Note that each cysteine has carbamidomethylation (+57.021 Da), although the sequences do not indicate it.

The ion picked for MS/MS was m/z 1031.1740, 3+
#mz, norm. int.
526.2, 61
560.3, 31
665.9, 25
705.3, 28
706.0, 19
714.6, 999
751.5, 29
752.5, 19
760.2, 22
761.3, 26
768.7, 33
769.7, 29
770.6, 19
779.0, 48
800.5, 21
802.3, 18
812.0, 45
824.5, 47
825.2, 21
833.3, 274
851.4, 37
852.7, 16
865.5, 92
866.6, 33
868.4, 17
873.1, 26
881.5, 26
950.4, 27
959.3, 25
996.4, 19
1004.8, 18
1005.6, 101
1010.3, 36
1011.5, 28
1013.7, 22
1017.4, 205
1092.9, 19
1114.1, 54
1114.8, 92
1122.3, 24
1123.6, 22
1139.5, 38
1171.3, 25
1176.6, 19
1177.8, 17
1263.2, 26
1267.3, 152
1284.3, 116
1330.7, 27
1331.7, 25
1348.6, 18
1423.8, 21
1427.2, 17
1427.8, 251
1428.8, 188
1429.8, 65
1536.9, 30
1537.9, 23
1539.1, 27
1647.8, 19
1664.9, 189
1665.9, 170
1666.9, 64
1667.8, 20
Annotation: 526.2 [b4], 560.3 [y5], 714.6 [y14++], 751.5 [b6], 833.3 [b14++ or y8-H2O], 851.4 [y8], 865.5 [b7], 866.6 [b7 13C], 881.5 [b15++], 950.4 [y9], 1114.1 [y21++], 1171.3 [y22++], 1176.6 [y11], 1177.8 [y11 13C], 1330.7 [y13], 1331.7 [y13 13C], 1423.8 [b12], 1427.8 [y14], 1428.8 [y14 13C], 1536.9 [b13], 1537.9 [b13 13C], 1664.9 [b14], 1665.9 [b14 13C]
Candidates, best first:
- HFIQPQNPCGSR[Deamidated]LQPPGPEVSGFPSQTK (0.85)
- another sequence or form (0.15)
PTMs: citrullination on R12; Chemical formula: C136H207N39O42S; Monoisotopic mass: 3090.4982 Da; Precursor error: +0.7 ppm; Bonds covered: 11 of 27; Species: Mus musculus

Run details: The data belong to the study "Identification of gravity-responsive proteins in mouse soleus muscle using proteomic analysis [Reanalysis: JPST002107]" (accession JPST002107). Source organism: Mus musculus. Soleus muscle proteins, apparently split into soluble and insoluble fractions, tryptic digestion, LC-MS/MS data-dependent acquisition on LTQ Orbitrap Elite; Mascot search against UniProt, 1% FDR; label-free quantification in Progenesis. Protease used: trypsin. Instrument used: LTQ Orbitrap Elite. The fragment scans are low resolution (about ±0.5 m/z).